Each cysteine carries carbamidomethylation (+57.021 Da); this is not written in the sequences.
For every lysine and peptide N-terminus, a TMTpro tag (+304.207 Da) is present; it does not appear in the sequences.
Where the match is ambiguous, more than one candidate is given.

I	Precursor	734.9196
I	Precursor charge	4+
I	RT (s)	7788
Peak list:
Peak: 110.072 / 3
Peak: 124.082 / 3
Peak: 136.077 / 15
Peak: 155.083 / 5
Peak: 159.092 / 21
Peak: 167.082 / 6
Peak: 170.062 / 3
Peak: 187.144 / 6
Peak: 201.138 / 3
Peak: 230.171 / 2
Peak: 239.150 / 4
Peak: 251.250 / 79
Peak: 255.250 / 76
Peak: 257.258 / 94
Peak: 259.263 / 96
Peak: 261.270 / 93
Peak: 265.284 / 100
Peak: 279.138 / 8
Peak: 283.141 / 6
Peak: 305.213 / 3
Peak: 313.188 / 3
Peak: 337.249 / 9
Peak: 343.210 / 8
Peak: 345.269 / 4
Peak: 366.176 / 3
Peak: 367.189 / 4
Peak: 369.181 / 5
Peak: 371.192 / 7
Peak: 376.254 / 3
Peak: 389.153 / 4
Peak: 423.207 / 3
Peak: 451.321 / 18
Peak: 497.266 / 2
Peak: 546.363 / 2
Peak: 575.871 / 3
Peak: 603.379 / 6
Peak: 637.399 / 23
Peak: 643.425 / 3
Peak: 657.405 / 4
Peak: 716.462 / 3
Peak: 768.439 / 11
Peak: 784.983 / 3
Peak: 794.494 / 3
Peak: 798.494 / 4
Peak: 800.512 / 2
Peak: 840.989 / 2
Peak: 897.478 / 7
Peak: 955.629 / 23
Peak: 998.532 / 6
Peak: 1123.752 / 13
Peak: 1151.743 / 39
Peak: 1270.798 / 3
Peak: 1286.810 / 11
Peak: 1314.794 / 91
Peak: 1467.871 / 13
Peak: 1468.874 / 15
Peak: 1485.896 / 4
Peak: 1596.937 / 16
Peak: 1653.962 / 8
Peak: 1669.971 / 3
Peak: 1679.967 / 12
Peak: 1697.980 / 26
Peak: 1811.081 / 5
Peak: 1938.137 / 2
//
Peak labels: imm(Y) at 136.077 | imm(W) at 159.092 | internal PGQ at 283.141 | intact tag at 305.213 | y1+ at 451.321 | y2+ at 637.399 | y3+ at 768.439 | b10-NH3++ at 840.989 | y4+ at 897.478 | b3+ at 955.629 | y5+ at 998.532 | a5+ at 1123.752 | b5+ at 1151.743 | a6+ at 1286.810 | b6+ at 1314.794 | b8+ at 1468.874 | b9+ at 1596.937 | b10-H2O+ at 1679.967 | b10+ at 1697.980 | b11+ at 1811.081
Leading candidate: FAKPVYPGQTLQTEMWK
ID confidence: very strong, 99%
Next best: none
Modifications: only the fixed ones | Calculated monoisotopic mass: 2935.6452 Da | Precursor mass error: +1.4 ppm | Share of listed intensity explained: 34% | Bond coverage: 12 of 16 | Order not shown by the fragments: F1-K3, P4-V5, P7-G8

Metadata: Sample source (organism): Cricetulus griseus. Conditions of this sample: run type: fraction series; strain: CHO-K1 GS; material: cells; extract: tryptic peptides, high pH reversed-phase fraction; fraction: fraction 4. The proteins were cleaved with trypsin. Spectra from timsTOF Pro.